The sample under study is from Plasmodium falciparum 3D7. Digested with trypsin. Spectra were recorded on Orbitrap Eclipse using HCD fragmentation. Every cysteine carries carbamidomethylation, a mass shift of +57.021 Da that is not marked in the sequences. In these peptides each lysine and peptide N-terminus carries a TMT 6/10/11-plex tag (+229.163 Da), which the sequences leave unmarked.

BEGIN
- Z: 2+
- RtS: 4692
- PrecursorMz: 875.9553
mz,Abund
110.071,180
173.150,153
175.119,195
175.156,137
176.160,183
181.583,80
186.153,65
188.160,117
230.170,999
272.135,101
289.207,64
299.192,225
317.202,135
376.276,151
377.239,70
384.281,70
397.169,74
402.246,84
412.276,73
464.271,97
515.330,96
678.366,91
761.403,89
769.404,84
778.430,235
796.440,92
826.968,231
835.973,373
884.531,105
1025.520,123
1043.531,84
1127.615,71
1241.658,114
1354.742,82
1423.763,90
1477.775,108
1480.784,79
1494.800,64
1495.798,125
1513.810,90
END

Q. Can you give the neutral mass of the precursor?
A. 1749.896 Da; that is (m/z − 1.00728) times 2.

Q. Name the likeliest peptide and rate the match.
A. S[+79.9663]INNEQQIILNR
Posterior probability: 0.99

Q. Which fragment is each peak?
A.
cleaved tag: 230.170
parent-H3PO4++: 826.968
y1: 175.119
b7-H3PO4: 1025.520
y10: 1241.658
y7: 884.531
y2-NH3: 272.135
y4: 515.330
b5-H3PO4: 769.404
y3: 402.246
y11: 1354.742
b1: 397.169
b2-H3PO4: 412.276
y9: 1127.615

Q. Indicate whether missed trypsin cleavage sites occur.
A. Zero.

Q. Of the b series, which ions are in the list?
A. b1.

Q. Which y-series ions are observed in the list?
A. y1, y3, y4, y7, y9, y10 and y11.

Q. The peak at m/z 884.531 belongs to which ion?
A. m/z 884.531 is identified as y7, representing the last 7 residues (QQIILNR), charge 1+.